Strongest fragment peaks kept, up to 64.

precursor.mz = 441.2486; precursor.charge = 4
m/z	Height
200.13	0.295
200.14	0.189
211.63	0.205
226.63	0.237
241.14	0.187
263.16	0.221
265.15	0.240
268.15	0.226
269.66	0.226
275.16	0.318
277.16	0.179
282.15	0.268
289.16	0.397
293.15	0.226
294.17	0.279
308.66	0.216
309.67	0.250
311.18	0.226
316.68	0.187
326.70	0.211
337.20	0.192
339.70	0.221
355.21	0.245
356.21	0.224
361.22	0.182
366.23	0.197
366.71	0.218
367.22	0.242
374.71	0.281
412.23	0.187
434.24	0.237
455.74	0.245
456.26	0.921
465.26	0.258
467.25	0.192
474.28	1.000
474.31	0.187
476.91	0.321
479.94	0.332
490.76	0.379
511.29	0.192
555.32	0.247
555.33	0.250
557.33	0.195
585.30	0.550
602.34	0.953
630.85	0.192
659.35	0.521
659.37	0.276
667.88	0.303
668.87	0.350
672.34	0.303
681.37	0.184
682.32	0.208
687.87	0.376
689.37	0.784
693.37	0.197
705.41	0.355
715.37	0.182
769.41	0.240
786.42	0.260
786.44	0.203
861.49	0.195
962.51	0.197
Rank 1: NIVTPRTPPPSQGKGGR [90%]
Molecular formula: C75H128N26O23
Monoisotopic mass: 1760.9646 Da
Precursor mass error: +0.4 ppm
Bond coverage: 7 of 16
From protein: Myelin basic protein (Mbp, P04370)
Taxon: Mus musculus
Explained peaks:
  289.16 y3
  474.28 y5
  602.34 y6
  689.37 y7
  786.42 y8
  490.76 y10²⁺
  667.88 y13²⁺
  585.30 y6-NH3
  672.34 y7-NH3
  769.41 y8-NH3
  962.51 y10-H2O
  659.35 y13-NH3²⁺
  861.49 b8-H2O
  200.14 a2
  456.26 int(TPRT)

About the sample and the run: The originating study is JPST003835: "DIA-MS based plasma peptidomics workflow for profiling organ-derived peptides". The sample was prepared from Mus musculus. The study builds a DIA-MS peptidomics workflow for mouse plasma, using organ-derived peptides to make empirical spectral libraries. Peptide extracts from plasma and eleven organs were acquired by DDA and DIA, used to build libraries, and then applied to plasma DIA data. Recorded for this sample: material: cerebellum; extract: endogenous peptide extract. Sample preparation did not include digestion with a protease. The measurements were made on timsTOF HT.